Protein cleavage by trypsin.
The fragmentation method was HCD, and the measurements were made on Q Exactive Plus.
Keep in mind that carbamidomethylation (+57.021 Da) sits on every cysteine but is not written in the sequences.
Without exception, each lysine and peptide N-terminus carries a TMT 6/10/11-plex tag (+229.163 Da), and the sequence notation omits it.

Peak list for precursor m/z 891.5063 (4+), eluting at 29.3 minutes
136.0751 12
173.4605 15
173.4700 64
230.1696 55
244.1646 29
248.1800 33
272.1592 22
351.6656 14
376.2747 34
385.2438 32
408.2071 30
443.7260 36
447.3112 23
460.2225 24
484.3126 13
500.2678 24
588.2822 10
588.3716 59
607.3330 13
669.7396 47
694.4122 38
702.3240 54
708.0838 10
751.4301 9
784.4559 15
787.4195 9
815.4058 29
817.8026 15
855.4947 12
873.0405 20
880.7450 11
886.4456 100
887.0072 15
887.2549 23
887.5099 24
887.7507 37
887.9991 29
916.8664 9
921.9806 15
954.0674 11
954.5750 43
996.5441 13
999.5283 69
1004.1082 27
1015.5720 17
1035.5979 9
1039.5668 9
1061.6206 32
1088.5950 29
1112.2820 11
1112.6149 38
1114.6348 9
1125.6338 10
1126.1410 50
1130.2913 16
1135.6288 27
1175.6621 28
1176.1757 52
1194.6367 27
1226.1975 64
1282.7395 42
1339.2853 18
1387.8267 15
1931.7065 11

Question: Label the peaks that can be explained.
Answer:
886.4456 → b6
999.5283 → b7
1226.1975 → y15++
588.3716 → y6++
230.1696 → whole tag
702.3240 → b4
1126.1410 → y13++
669.7396 → y11+++
954.5750 → y10++
1282.7395 → y16++
694.4122 → y8++
1112.6149 → b8
376.2747 → y1
1061.6206 → y12++
815.4058 → b5
1088.5950 → b15++
1194.6367 → b17++
1004.1082 → y11++
460.2225 → b2
887.5099 → parent-NH3++++ isotope
887.2549 → parent-NH3++++
447.3112 → y2
873.0405 → y9++
1339.2853 → y17++
887.0072 → parent-H2O++++
1387.8267 → y8
817.8026 → y15+++
855.4947 → y16+++
136.0751 → Imm-Y
588.2822 → b3
708.0838 → y12+++
1039.5668 → b21+++
916.8664 → y18+++

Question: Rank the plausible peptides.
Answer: DDQNLAIITVEDVYKPDKELEAK (confidence 99%)

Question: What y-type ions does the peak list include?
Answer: y1, y2, y6, y8, y9, y10, y11, y12, y13, y15, y16, y17 and y18.

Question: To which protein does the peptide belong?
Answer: Sulfate adenylyltransferase (MET3, G0S120, Chaetomium thermophilum), residues 174 to 196.